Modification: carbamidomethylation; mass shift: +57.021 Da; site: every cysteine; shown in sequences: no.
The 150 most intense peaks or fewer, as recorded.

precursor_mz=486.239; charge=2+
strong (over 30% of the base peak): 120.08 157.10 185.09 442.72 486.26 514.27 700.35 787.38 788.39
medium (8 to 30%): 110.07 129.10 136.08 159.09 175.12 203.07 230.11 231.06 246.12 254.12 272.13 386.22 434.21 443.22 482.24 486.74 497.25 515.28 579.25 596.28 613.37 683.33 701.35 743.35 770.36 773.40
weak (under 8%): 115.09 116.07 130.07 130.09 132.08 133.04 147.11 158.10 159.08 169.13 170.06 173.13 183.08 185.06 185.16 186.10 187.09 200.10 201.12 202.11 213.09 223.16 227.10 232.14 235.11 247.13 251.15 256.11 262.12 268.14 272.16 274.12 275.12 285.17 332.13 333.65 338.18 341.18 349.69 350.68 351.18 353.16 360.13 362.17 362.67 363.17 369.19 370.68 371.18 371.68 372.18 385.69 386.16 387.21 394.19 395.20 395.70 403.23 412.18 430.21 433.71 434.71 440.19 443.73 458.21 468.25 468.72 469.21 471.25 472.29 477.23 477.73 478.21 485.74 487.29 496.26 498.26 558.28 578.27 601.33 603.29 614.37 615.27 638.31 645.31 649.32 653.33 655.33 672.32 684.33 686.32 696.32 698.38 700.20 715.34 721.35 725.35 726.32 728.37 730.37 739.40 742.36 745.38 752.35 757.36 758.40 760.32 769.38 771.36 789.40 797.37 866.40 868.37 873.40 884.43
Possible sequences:
- SPSWQRPN [0.99]
Modified residues: none; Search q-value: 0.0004; Species: Mus musculus; Precursor neutral mass: 970.463 Da; Specificity: one end was not made by the enzyme; Order not fixed by the main ion series: P7-N8
Explained peaks:
mz,ion
787.38,y6
157.10,a2
514.27,y4
700.35,y5
442.72,y7++
185.09,b2
788.39,y6 isotope
443.22,y7++ isotope
770.36,y6-NH3
386.22,y3
701.35,y5 isotope
230.11,y2
497.25,y4-NH3
434.21,y7-NH3++
246.12,int. SW-CO
272.13,b3
515.28,y4 isotope
683.33,y5-NH3
254.12,b3-H2O
159.09,imm(W)
477.73,p-NH3++
477.23,p-H2O++
769.38,y6-H2O
274.12,int. SW
771.36,y6-NH3 isotope
742.36,b6
430.21,a4
884.43,y7
558.28,int. SWQR
434.71,y7-NH3++ isotope
350.68,y5++
369.19,y3-NH3
213.09,y2-NH3
496.26,y4-H2O
186.10,b2 isotope
433.71,y7-H2O++
394.19,y6++
471.25,int. WQR
158.10,a2 isotope
440.19,b4-H2O
285.17,int. QR
275.12,int. SW isotope
458.21,b4
443.73,y7++ 2nd isotope
371.68,b6++
655.33,int. PSWQR
684.33,y5-NH3 isotope
351.18,y5++ isotope
247.13,int. SW-CO isotope
256.11,int. SW-H2O

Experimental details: Source species: Mus musculus. The study asks how loss of TNFα in muscle affects myoblast differentiation and which proteins in the TNFα pathway change. Primary myoblasts from floxed control and TNFα conditional knockout mice were differentiated for 2 days, and their nuclear and cytoplasmic proteins were profiled separately. Experimental condition: material: primary myoblasts; genotype: floxed control (Tnf flox); time: 2 days differentiation; extract: cytoplasmic protein fraction. The digest was prepared with trypsin. Instrument: Orbitrap Exploris 480; fragmentation: HCD.